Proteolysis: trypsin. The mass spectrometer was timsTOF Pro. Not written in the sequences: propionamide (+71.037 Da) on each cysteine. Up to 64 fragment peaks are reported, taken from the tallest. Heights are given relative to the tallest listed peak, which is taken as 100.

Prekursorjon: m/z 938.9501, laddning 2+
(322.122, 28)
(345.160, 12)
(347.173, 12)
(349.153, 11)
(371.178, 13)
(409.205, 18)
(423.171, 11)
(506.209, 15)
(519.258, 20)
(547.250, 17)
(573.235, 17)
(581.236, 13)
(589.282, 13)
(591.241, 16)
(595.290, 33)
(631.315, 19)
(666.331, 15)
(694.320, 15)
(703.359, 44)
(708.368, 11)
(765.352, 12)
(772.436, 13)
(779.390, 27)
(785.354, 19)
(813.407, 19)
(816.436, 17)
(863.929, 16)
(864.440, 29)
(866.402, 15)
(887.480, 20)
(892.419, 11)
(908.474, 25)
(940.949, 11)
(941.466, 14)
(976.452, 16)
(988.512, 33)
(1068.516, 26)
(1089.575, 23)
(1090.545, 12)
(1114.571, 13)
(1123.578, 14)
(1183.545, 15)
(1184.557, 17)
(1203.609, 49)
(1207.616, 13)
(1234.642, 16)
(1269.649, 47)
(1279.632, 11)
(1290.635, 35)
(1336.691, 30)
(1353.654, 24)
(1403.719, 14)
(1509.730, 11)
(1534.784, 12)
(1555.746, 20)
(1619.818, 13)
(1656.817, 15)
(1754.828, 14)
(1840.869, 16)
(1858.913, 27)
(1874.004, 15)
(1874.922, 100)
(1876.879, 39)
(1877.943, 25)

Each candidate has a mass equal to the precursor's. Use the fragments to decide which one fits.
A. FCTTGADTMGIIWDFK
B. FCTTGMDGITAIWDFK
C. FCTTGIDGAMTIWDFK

Chosen: C (FCTTGIDGAMTIWDFK). Matched b and y ions stand at 8 for A, 8 for B and 11 for C.

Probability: 0.90
Peak identities: 322.12 b2, 409.21 y3, 423.17 b3, 506.21 b4-H2O, 581.24 b5, 595.29 y4, 666.33 a6, 694.32 b6, 708.37 y5, 1068.52 y9, 1183.55 y10, 1184.56 y10 iso1, 1353.65 y12, 1555.75 y14